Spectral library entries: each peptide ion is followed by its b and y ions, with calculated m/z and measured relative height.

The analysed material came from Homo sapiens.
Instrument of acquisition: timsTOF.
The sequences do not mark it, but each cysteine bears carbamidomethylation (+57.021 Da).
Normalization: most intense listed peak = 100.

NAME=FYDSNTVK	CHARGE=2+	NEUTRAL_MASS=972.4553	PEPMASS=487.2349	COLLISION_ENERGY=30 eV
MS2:
826.394 : 100 <y(7)>;
663.331 : 78 <y(6)>;
548.304 : 41 <y(5)>;
513.198 : 40 <b(4)>;
347.229 : 28 <y(3)>
//

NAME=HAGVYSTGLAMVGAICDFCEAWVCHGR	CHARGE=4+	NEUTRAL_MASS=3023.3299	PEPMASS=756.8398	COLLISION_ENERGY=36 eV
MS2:
529.230 : 100 <y(4)>;
528.257 : 52 <b(5)>;
919.382 : 46 <y(15)²⁺>;
798.811 : 45 <y(12)²⁺>;
968.916 : 45 <y(16)²⁺>;
479.243 : 44 <b(10)²⁺>;
387.182 : 41 <b(8)²⁺>;
544.763 : 37 <b(11)²⁺>;
957.479 : 37 <b(10)>;
443.725 : 36 <b(9)²⁺>;
1088.519 : 35 <b(11)>;
885.415 : 31 <y(7)>;
855.353 : 29 <y(13)²⁺>;
718.795 : 27 <y(11)²⁺>;
628.298 : 25 <y(5)>;
814.378 : 21 <y(6)>;
886.442 : 17 <b(9)>;
773.358 : 17 <b(8)>
//

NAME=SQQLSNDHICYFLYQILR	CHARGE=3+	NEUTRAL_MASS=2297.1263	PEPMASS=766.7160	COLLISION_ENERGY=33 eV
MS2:
216.098 : 100 <b(2)>;
921.454 : 98 <y(14)²⁺>;
673.793 : 90 <b(11)²⁺>;
457.241 : 86 <b(4)>;
1042.025 : 85 <y(16)²⁺>;
805.493 : 71 <y(6)>;
747.328 : 66 <b(12)²⁺>;
403.250 : 65 <y(6)²⁺>;
344.156 : 62 <b(3)>;
638.331 : 62 <y(9)²⁺>;
692.409 : 62 <y(5)>;
820.916 : 62 <y(12)²⁺>;
763.403 : 59 <y(11)²⁺>;
977.996 : 59 <y(15)²⁺>;
592.262 : 52 <b(10)²⁺>;
877.938 : 49 <y(13)²⁺>;
529.346 : 43 <y(4)>;
773.342 : 38 <b(7)>;
952.561 : 35 <y(7)>;
401.287 : 35 <y(3)>;
1115.625 : 24 <y(8)>;
885.401 : 18 <b(14)²⁺>;
910.401 : 15 <b(8)>
//

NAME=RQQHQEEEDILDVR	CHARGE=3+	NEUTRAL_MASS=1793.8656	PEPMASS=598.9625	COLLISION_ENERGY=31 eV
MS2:
404.196 : 100 <b(6)²⁺>;
308.195 : 82 <y(5)²⁺>;
550.284 : 54 <b(4)>;
615.382 : 52 <y(5)>;
274.187 : 51 <y(2)>;
859.452 : 35 <y(7)>;
502.298 : 34 <y(4)>;
590.753 : 34 <b(9)²⁺>;
988.495 : 20 <y(8)>;
389.214 : 18 <y(3)>;
533.239 : 17 <b(8)²⁺>
//

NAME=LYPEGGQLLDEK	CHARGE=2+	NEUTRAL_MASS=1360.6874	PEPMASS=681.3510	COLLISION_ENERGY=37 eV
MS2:
1085.547 : 100 <y(10)>;
859.452 : 73 <y(8)>;
276.155 : 52 <y(2)>;
617.350 : 49 <y(5)>;
277.155 : 44 <b(2)>;
504.266 : 44 <y(4)>;
1086.547 : 40 <b(10)>;
745.409 : 32 <y(6)>;
802.430 : 24 <y(7)>;
988.495 : 7 <y(9)>
//

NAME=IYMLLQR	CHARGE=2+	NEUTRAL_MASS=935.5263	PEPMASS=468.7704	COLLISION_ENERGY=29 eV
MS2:
529.346 : 100 <y(4)>;
416.262 : 79 <y(3)>;
660.386 : 67 <y(5)>;
823.449 : 62 <y(6)>;
303.178 : 32 <y(2)>;
277.155 : 19 <b(2)>
//

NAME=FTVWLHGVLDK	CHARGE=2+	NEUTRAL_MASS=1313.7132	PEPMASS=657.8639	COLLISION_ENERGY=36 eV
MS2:
668.373 : 100 <y(6)>;
781.457 : 99 <y(7)>;
841.436 : 81 <b(7)>;
1066.604 : 69 <y(9)>;
531.314 : 53 <y(5)>;
784.414 : 52 <b(6)>;
474.292 : 38 <y(4)>;
967.536 : 38 <y(8)>;
249.123 : 36 <b(2)>;
940.504 : 34 <b(8)>;
375.224 : 32 <y(3)>;
1167.652 : 28 <y(10)>;
1053.588 : 19 <b(9)>;
534.271 : 11 <b(4)>
//

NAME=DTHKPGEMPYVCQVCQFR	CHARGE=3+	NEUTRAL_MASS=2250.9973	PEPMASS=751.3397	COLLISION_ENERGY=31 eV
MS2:
322.187 : 100 <y(2)>;
885.892 : 100 <y(14)²⁺>;
497.227 : 99 <b(9)²⁺>;
837.404 : 99 <y(6)>;
837.365 : 80 <y(13)²⁺>;
896.393 : 77 <b(8)>;
499.221 : 75 <y(7)²⁺>;
578.758 : 69 <b(10)²⁺>;
744.333 : 55 <y(11)²⁺>;
821.871 : 54 <b(14)²⁺>;
709.345 : 52 <y(5)>;
610.277 : 51 <y(4)>;
628.292 : 50 <b(11)²⁺>;
1096.503 : 44 <y(8)>;
997.434 : 32 <y(7)>;
708.308 : 30 <b(12)²⁺>;
765.353 : 9 <b(7)>
//

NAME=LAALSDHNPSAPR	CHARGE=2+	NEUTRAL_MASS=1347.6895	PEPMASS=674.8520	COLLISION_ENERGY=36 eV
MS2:
980.454 : 100 <y(9)>;
256.166 : 71 <b(3)>;
527.294 : 70 <y(5)>;
708.367 : 56 <b(7)>;
430.241 : 53 <y(4)>;
1093.538 : 52 <y(10)>;
343.209 : 50 <y(3)>;
1164.576 : 50 <y(11)>;
778.395 : 49 <y(7)>;
822.410 : 49 <b(8)>;
641.337 : 37 <y(6)>;
893.422 : 18 <y(8)>
//

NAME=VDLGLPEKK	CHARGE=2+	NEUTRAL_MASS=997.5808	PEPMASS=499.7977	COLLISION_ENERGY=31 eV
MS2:
501.303 : 100 <y(4)>;
614.387 : 44 <y(5)>;
671.409 : 42 <y(6)>;
385.208 : 31 <b(4)>;
899.520 : 29 <y(8)>;
328.187 : 29 <b(3)>;
215.103 : 27 <b(2)>;
784.493 : 20 <y(7)>
//

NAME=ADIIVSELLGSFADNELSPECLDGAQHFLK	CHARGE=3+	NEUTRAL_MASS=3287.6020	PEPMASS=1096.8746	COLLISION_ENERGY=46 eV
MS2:
413.239 : 100 <b(4)>;
300.155 : 99 <b(3)>;
743.420 : 95 <y(6)>;
751.359 : 95 <y(13)²⁺>;
1168.037 : 82 <y(21)²⁺>;
512.308 : 74 <b(5)>;
544.324 : 72 <y(4)>;
1139.526 : 64 <y(20)²⁺>;
1224.579 : 60 <y(22)²⁺>;
728.383 : 59 <b(7)>;
599.340 : 56 <b(6)>;
800.441 : 55 <y(7)>;
1281.121 : 52 <y(23)²⁺>;
1022.476 : 50 <y(18)²⁺>;
1438.692 : 48 <y(26)²⁺>;
1011.572 : 47 <b(10)>;
1389.158 : 45 <y(25)²⁺>;
1096.010 : 40 <y(19)²⁺>;
954.551 : 40 <b(9)>;
707.843 : 35 <y(12)²⁺>;
458.238 : 34 <y(8)²⁺>;
1414.678 : 33 <y(12)>;
1431.737 : 31 <b(14)>;
1245.672 : 26 <b(12)>;
841.467 : 23 <b(8)>;
986.957 : 18 <y(17)²⁺>
//

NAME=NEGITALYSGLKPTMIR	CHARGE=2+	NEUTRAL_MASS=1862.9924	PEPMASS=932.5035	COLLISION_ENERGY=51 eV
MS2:
586.283 : 100 <b(6)>;
301.114 : 89 <b(3)>;
414.198 : 77 <b(4)>;
515.246 : 73 <b(5)>;
915.544 : 68 <y(8)>;
617.344 : 53 <y(5)>;
699.367 : 53 <b(7)>;
1119.568 : 53 <b(11)>;
244.093 : 51 <b(2)>;
1165.640 : 49 <y(10)>;
745.439 : 46 <y(6)>;
1278.724 : 38 <y(11)>;
1002.576 : 37 <y(9)>;
1450.809 : 8 <y(13)>;
858.523 : 7 <y(7)>;
1349.761 : 7 <y(12)>
//

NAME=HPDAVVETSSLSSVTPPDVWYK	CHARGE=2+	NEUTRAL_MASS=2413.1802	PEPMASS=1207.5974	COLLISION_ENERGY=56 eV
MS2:
520.251 : 100 <b(5)>;
904.456 : 65 <y(7)>;
936.442 : 65 <b(9)>;
1023.474 : 54 <b(10)>;
595.324 : 51 <y(4)>;
1104.572 : 51 <y(9)>;
496.255 : 45 <y(3)>;
807.404 : 44 <y(6)>;
310.176 : 26 <y(2)>;
748.362 : 12 <b(7)>;
1005.504 : 9 <y(8)>
//